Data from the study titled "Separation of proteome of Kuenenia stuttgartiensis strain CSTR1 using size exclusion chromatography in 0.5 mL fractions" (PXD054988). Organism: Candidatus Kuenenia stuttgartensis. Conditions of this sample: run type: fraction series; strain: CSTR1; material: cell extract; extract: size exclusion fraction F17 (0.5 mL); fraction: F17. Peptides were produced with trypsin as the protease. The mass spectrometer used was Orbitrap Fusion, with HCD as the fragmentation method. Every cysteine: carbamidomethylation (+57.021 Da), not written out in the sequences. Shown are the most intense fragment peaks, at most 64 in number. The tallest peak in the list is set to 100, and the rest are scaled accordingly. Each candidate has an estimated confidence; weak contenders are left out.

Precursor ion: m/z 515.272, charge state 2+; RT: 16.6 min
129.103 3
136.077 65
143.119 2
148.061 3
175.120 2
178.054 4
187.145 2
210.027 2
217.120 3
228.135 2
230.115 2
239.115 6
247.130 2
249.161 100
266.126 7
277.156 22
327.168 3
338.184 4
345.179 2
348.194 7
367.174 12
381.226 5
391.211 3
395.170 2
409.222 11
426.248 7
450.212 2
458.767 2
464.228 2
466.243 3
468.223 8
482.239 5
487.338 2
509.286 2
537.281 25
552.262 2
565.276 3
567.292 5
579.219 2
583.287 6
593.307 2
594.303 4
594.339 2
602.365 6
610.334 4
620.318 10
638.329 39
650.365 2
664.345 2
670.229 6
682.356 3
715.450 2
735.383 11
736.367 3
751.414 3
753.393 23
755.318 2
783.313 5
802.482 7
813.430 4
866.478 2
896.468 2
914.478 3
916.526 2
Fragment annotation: 217.120 y2+ +TP, 345.179 y3+ +Q, 482.239 y4+ +H, 583.287 y5+ +T, 682.356 y6+ +V, 753.393 y7+ +A, 866.478 y8+ +I, 277.156 b2+ +YI, 348.194 b3+ +A, 813.430 b7+, 914.478 b8+ +T, 327.168 y3-H2O+, 464.228 y4-H2O+, 565.276 y5-H2O+, 664.345 y6-H2O+, 735.383 y7-H2O+, 736.367 y7-NH3+, 896.468 b8-H2O+, 249.161 a2+, 230.115 int QT, 239.115 int TH, 266.126 int HQ, 338.184 int VTH, 367.174 int THQ, 409.222 int AVTH, 466.243 int VTHQ, 468.223 int THQT, 136.077 imm(Y)
Top candidate: YIAVTHQTP
Reliability: 99%
Modifications: none
Formula: C47H72N12O14
Calculated mass: 1028.5291 Da
Intensity explained: 64%
Cleavages seen: 8 of 8
Precursor neutral mass: 1028.529 Da